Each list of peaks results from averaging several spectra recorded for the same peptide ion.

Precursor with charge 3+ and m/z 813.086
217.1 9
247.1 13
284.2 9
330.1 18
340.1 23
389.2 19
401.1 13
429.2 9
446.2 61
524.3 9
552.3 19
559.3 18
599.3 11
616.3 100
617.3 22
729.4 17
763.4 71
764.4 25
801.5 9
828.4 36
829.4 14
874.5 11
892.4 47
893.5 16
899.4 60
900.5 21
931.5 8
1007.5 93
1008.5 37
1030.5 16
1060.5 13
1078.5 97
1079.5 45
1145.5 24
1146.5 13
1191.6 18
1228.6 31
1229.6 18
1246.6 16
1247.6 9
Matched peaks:
389.2,y3
429.2,y4-NH3
446.2,y4
524.3,a5
552.3,b5
559.3,y5
599.3,y6-NH3
616.3,y6
617.3,y6 M+1
763.4,y7
764.4,y7 M+1
828.4,b7
829.4,b7 M+1
874.5,y8-H2O
892.4,y8
893.5,y8 M+1
899.4,b8
900.5,b8 M+1
1007.5,y9
1008.5,y9 M+1
1030.5,b9
1060.5,y10-H2O
1078.5,y10
1079.5,y10 M+1
1145.5,b10
1146.5,b10 M+1
1191.6,y11
1228.6,b11-H2O
1229.6,b11-H2O M+1
1246.6,b11
1247.6,b11 M+1
Assignment: VPNQLYLAMDTLADEFGIGTLR
Match probability: 0.99
Modifications: none
Elemental formula: C109H173N27O34S
Calculated mass: 2436.2359 Da
Source protein: Sulfite reductase [ferredoxin], chloroplastic (SIR, O23813)
Position in protein: 132-153
Species: Zea mays

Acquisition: Sample from Zea mays. Fragmentation = HCD. Fragments were measured at unit resolution, so match them within 0.5 m/z.